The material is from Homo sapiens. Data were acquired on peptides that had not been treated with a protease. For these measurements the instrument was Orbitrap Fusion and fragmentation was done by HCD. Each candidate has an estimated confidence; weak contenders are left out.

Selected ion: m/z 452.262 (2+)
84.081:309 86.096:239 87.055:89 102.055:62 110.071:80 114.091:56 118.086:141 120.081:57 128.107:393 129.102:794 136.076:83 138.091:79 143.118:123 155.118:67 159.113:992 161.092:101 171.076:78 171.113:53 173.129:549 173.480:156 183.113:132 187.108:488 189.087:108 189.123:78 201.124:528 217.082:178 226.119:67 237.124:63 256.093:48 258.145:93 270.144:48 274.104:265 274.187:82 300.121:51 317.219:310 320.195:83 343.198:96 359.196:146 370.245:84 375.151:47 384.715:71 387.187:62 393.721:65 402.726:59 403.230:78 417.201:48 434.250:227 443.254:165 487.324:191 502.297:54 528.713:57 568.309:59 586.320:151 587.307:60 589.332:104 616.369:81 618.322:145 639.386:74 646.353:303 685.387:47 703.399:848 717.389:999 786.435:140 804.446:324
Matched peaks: 118.086: y1 +V, 189.123: y2 +A, 317.219: y3 +K, 487.324: y5 +GI, 616.369: y6 +E, 703.399: y7 +S, 804.446: y8 +T, 402.726: y8++, 201.124: b2 +VT, 417.201: b4 +SE, 587.307: b6 +GI, 786.435: b8 +KA, 393.721: b8++, 171.113: y2-H2O, 685.387: y7-H2O, 343.198: y7-H2O++, 183.113: b2-H2O, 270.144: b3-H2O, 384.715: b8-H2O++, 173.129: a2, 443.254: precursor-H2O++, 256.093: internal-SEG-H2O, 274.104: internal-SEG, 370.245: internal-GIKA, 375.151: internal-TSEG, 387.187: internal-SEGI, 84.081: immonium K-NH3, 86.096: immonium L/I, 102.055: immonium E
What it could be:
  VTSEGIKAV | 0.99
Elemental formula: C39H70N10O14
Calculated monoisotopic mass: 902.5073 Da
Intensity explained: 43%
From protein: Protein AMN1 homolog (AMN1, Q8IY45)
Species: Homo sapiens
Order not fixed by the main ion series: G5-I6
Probable second peptide in the scan: SVAGSVERV/2 at m/z 452.25, with 187.108: b2, 258.145: b3, 274.187: y2, 403.230: y3, 502.297: y4, 589.332: y5, 646.353: y6, 717.389: y7